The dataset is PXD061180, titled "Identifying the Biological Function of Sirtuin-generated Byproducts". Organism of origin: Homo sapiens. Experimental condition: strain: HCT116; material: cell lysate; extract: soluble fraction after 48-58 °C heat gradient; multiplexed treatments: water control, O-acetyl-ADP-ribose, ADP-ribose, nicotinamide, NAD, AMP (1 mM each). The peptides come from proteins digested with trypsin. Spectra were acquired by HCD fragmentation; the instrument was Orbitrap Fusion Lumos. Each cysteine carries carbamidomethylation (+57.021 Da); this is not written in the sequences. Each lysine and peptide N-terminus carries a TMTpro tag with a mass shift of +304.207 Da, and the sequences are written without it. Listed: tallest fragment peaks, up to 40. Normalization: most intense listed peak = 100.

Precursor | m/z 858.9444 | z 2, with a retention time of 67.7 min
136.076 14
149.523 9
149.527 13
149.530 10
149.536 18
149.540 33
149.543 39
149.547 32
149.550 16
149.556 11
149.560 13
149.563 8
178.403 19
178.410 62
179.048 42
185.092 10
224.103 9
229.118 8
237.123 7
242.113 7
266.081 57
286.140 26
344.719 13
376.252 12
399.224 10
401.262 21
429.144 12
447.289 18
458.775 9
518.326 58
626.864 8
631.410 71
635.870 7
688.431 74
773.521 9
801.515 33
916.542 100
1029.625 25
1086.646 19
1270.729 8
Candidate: AAAIGIDLGTTYSC
Match probability: 99%
Not ruled out: none close
Elemental formula: C68[13C]7H122N16[15N]2O25S | Monoisotopic mass: 1715.8725 Da | Mass error: +1.0 ppm | Share of listed intensity explained: 62% | Backbone bonds with an ion: 12 of 13 | From protein: Heat shock 70 kDa protein 1A (HSPA1A, P0DMV8) | Position in protein: 4-17 | Measured neutral mass: 1715.874 Da | Stretches of unproven order: none
Assignments: b7 at 916.54, b5 at 688.43, b4 at 631.41, b3 at 518.33, y2 at 266.08, y1 at 179.05, b6 at 801.52, GID internal at 286.14, b8 at 1029.63, b9 at 1086.65, b2 at 447.29, Y immonium at 136.08, b1 at 376.25, y3 at 429.14, IGID internal at 399.22, a6 at 773.52, b11-H2O at 1270.73, ID internal at 229.12